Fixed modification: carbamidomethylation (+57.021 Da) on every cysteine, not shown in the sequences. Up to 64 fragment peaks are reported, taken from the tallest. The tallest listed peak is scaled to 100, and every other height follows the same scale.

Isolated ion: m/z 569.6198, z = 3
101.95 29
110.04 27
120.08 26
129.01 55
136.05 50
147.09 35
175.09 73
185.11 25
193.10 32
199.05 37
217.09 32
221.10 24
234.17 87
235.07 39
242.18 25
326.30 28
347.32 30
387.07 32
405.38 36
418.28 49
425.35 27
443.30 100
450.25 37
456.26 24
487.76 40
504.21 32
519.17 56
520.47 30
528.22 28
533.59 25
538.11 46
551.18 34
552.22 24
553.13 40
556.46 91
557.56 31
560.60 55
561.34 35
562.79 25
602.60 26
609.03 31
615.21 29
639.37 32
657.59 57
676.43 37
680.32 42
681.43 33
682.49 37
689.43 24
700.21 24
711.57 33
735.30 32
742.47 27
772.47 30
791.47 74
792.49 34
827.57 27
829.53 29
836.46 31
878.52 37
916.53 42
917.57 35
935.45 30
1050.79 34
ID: KGASVLTDGSDEEAISK (prob. 99%)
Modifications: none | Chemical formula: C70H119N19O30 | Error: +0.3 ppm | Organism: Toxoplasma gondii | Measured neutral mass: 1705.838 Da | Order not fixed by the main ion series: K1-S4
Peak annotations:
101.95 29 ?
110.04 27 ?
120.08 26 ?
129.01 55 ?
136.05 50 ?
147.09 35 y1
175.09 73 ?
185.11 25 ?
193.10 32 ?
199.05 37 ?
217.09 32 ?
221.10 24 ?
234.17 87 y2
235.07 39 ?
242.18 25 ?
326.30 28 b4-H2O
347.32 30 y3
387.07 32 b8^2
405.38 36 ?
418.28 49 y4
425.35 27 b5-H2O
443.30 100 b5
450.25 37 ?
456.26 24 ?
487.76 40 ?
504.21 32 ?
519.17 56 ?
520.47 30 ?
528.22 28 ?
533.59 25 ?
538.11 46 ?
551.18 34 ?
552.22 24 ?
553.13 40 ?
556.46 91 b6
557.56 31 b6+i
560.60 55 ?
561.34 35 ?
562.79 25 ?
602.60 26 ?
609.03 31 ?
615.21 29 ?
639.37 32 ?
657.59 57 b7
676.43 37 y6
680.32 42 ?
681.43 33 ?
682.49 37 y13^2
689.43 24 ?
700.21 24 ?
711.57 33 ?
735.30 32 ?
742.47 27 ?
772.47 30 b8
791.47 74 y7
792.49 34 y7+i
827.57 27 ?
829.53 29 b9
836.46 31 ?
878.52 37 y8
916.53 42 b10
917.57 35 ?
935.45 30 y9
1050.79 34 ?

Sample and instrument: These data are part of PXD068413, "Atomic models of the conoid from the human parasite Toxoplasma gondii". The biological source of the sample is Toxoplasma gondii. Digestion of the proteins employed trypsin. Instrument: Orbitrap Eclipse. Fragment tolerance: 0.5 m/z.